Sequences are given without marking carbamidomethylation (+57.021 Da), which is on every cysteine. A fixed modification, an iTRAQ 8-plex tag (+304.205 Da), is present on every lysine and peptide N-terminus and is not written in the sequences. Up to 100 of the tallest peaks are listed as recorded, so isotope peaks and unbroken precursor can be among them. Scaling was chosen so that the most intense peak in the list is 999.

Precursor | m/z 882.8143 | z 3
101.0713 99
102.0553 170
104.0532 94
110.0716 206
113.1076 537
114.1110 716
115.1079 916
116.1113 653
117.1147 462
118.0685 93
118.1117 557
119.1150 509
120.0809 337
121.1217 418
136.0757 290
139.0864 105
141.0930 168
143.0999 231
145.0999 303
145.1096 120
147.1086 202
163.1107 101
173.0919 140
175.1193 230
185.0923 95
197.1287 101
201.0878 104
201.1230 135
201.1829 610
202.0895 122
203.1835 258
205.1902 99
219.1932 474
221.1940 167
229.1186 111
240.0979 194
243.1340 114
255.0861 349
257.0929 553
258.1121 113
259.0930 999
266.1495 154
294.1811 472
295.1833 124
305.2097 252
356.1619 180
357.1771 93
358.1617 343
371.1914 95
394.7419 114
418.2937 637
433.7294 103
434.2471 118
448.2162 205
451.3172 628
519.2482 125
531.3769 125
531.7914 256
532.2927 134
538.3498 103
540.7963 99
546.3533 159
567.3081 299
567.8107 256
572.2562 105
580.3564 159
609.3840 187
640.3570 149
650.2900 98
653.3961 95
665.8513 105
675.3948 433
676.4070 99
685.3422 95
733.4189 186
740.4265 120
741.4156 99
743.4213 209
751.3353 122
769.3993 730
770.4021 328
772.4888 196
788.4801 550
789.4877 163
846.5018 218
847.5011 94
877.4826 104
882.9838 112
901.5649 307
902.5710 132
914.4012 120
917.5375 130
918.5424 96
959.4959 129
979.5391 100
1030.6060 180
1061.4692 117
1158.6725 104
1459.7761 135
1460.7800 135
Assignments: 115.11 reporter ion; 114.11 reporter ion; 116.11 reporter ion; 418.29 b1; 451.32 y1; 118.11 reporter ion; 788.48 b4; 113.11 reporter ion; 119.12 reporter ion; 117.11 reporter ion; 675.39 b3; 121.12 reporter ion; 901.56 b5; 136.08 imm Y; 305.21 tag ion; 743.42 y3; 1030.61 b6; 102.06 imm E; 789.49 b4 iso1; 546.35 b2; 580.36 y2; 902.57 b5 iso1; 959.50 y5; 1158.67 b7; 101.07 imm Q; 371.19 QEI internal; 357.18 QLD internal
Hits:
1) IQEIIEQLDVTTSEYEK (0.99)
Mods: only the fixed ones; Elemental formula: C103[13C]14H192N26[15N]2O40; Theoretical neutral mass: 2645.4261 Da; Share of listed intensity explained: 40%; Organism: Homo sapiens; Observed mass: 2645.421 Da

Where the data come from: The sample comes from Homo sapiens. Experimental condition: material: uterosacral ligament connective tissue. Cleavage enzyme: trypsin. Mass spectrometer: Q Exactive.